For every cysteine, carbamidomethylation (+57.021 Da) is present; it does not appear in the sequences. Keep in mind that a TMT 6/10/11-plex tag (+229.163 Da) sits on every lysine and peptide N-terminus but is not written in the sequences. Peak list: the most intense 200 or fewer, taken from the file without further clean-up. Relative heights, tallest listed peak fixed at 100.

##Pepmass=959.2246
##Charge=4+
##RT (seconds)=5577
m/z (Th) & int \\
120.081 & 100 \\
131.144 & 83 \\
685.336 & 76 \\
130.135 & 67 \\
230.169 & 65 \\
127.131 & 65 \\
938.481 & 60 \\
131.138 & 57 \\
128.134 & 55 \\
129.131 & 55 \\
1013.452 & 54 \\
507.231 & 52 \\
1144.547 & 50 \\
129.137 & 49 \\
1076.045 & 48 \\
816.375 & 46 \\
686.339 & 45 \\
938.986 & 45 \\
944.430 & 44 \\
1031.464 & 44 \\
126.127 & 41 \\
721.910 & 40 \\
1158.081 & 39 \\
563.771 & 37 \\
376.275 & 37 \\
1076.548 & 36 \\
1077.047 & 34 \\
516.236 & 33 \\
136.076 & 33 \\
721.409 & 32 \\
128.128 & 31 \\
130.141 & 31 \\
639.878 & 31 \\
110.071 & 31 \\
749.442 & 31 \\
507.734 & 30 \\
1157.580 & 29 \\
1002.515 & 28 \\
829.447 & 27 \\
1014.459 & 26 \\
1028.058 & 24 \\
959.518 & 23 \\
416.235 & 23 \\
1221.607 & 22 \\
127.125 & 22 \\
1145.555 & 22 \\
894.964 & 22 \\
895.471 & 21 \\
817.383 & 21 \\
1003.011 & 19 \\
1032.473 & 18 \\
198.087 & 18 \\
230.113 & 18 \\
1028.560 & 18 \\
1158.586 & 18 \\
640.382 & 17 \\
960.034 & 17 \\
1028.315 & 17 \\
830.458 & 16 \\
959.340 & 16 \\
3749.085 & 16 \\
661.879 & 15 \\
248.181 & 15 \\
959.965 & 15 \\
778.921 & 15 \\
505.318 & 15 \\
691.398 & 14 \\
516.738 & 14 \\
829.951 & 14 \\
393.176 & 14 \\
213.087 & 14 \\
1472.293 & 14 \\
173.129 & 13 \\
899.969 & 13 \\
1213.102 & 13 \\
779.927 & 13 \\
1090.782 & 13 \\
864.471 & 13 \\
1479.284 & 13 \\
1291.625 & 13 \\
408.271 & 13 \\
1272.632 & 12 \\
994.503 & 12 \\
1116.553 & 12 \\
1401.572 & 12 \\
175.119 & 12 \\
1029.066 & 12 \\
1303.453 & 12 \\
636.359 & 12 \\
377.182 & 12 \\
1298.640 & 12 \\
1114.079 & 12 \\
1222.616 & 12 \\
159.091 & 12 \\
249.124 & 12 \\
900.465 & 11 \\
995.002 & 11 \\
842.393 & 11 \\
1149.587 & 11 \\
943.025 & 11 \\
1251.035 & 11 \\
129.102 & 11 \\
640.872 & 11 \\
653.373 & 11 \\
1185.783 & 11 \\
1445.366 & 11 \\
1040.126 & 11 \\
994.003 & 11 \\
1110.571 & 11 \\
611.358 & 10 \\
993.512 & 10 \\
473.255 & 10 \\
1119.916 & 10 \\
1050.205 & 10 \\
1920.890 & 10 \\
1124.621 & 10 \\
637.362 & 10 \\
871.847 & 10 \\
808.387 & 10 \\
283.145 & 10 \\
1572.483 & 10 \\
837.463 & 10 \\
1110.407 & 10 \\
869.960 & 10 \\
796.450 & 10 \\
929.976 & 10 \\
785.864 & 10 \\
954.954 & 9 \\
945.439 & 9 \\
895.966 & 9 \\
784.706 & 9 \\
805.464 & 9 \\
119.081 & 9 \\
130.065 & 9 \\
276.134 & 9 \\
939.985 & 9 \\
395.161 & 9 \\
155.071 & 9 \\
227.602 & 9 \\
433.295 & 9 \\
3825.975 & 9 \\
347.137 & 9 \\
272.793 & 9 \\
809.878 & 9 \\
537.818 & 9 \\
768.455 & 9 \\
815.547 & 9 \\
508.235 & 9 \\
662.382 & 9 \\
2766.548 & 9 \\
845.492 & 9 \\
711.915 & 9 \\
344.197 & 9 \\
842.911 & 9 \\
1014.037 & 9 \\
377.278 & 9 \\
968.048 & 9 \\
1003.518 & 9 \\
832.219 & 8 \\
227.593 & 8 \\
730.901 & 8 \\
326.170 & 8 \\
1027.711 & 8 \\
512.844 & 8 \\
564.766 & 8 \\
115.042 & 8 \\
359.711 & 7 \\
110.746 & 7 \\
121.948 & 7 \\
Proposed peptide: ADGPDMQSLFTQYFQSMTDYGKDLMEK
Posterior probability: 99%
Other possibilities: none
Theoretical neutral mass: 3832.8607 Da | Intensity explained: 64% | Bonds covered: 23 of 26 | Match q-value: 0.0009 | From protein: Apolipoprotein A-II (Apoa2, P09813) | Organism: Mus musculus | Neutral mass: 3832.869 Da | Cleavage: one end was not made by the enzyme | Order taken from the database: A1-D2, P4-D5, G21-K22
Fragment annotation: 120.081: Imm-F; 126.127: reporter ion; 127.125: reporter ion; 127.131: reporter ion; 128.128: reporter ion; 128.134: reporter ion; 129.131: reporter ion; 129.137: reporter ion; 130.135: reporter ion; 130.141: reporter ion; 131.138: reporter ion; 131.144: reporter ion; 136.076: Imm-Y; 213.087: int. PD; 230.113: int. TQ; 230.169: intact tag; 249.124: int. FT; 276.134: int. FQ; 347.137: int. MQS; 376.275: y1; 377.182: int. FTQ; 377.278: y1 iso1; 393.176: int. TQY; 416.235: b2; 473.255: b3; 505.318: y2; 636.359: y3; 637.362: y3 iso1; 639.878: y7++; 640.382: y7++ iso1; 685.336: b5; 686.339: b5 iso1; 721.409: y8++; 721.910: y8++ iso1; 749.442: y4; 778.921: y9++; 816.375: b6; 817.383: b6 iso1; 829.447: y10++; 829.951: y10++ iso1; 830.458: y10++ iso2; 864.471: y5; 894.964: y11++; 895.471: y11++ iso1; 895.966: y11++ iso2; 929.976: y12-NH3++; 938.481: y12++; 938.986: y12++ iso1; 944.430: b7; 945.439: b7 iso1; 993.512: y13-H2O++; 1002.515: y13++; 1003.011: y13++ iso1; 1003.518: y13++ iso2; 1013.452: b8-H2O; 1014.459: b8-H2O iso1; 1031.464: b8; 1032.473: b8 iso1; 1076.045: y14++; 1076.548: y14++ iso1; 1077.047: y14++ iso2; 1116.553: a9; 1144.547: b9; 1145.555: b9 iso1; 1157.580: y15++; 1158.081: y15++ iso1; 1158.586: y15++ iso2; 1213.102: y16-NH3++; 1221.607: y16++; 1291.625: b10

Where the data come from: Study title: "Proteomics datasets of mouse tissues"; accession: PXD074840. Sample from Mus musculus. The sample: strain: C57BL/6N; sex: male and female mixed in TMT set. Digestion enzyme: trypsin. Which instrument and fragmentation? Orbitrap Exploris 240 and HCD.